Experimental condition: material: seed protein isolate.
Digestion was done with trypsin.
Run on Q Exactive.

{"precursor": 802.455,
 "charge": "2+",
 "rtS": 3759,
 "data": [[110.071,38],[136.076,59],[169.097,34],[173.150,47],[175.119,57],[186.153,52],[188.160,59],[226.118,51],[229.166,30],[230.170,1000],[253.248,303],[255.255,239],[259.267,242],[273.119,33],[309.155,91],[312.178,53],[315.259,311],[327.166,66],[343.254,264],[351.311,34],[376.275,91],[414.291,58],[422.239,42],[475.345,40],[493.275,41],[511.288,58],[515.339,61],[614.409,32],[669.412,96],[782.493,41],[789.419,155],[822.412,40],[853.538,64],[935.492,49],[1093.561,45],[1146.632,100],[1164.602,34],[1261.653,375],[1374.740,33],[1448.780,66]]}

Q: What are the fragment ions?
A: 822.41 (y7); 935.49 (y8); 1093.56 (y10); 1164.60 (y11); 1261.65 (y12); 343.25 (b1); 669.41 (b5); 782.49 (b6); 853.54 (b7); 273.12 (y2-NH3); 315.26 (a1); 226.12 (int PAG); 327.17 (int PAGT); 511.29 (int PAGTIA); 136.08 (imm. Y); 230.17 (whole tag)

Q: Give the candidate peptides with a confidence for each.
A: (tmt)-LPAGTIAYLANRD, probability 99%

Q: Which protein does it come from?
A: Cupin type-1 domain-containing protein (KIW84_033460, A0A9D5B356, Pisum sativum), residues 123 to 135 (not unique: other genes encoding it, 8).

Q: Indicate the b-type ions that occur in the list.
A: b1, b5, b6 and b7.

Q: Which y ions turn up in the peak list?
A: y7, y8, y10, y11 and y12.